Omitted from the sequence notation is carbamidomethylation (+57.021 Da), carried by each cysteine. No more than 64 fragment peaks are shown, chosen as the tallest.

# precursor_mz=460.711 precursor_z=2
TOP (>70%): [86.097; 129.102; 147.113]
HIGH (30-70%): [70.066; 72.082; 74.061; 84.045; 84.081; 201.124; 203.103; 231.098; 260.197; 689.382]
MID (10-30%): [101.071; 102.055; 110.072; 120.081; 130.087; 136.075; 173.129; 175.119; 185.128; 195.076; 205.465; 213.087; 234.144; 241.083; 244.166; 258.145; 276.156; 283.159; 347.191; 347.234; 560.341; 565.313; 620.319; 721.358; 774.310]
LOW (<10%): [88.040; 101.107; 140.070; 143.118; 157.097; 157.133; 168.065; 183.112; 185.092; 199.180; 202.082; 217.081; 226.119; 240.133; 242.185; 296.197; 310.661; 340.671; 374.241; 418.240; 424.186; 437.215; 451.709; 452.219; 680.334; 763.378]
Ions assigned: 147.113 [y1]; 418.240 [y3]; 565.313 [y4]; 283.159 [y4(2+)]; 680.334 [y5]; 340.671 [y5(2+)]; 241.083 [b2]; 774.310 [b6]; 129.102 [y1-H2O]; 130.087 [y1-NH3]; 84.045 [a1]; 213.087 [a2]; 451.709 [precursor-H2O(2+)]; 84.081 [immonium K-NH3]; 88.040 [immonium D]; 101.071 [immonium Q]; 101.107 [immonium K]; 102.055 [immonium E]; 120.081 [immonium F]
Candidate: [-17.0265]-QEDFRDK [fairly confident, 95%]
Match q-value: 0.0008; Source protein: YLP motif-containing protein 1 (YLPM1, P49750); Observed mass: 919.407 Da

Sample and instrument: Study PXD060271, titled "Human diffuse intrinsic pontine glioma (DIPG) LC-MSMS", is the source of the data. Species: Homo sapiens. Cleaved with trypsin. MS instrument: Q Exactive HF | fragmentation: HCD.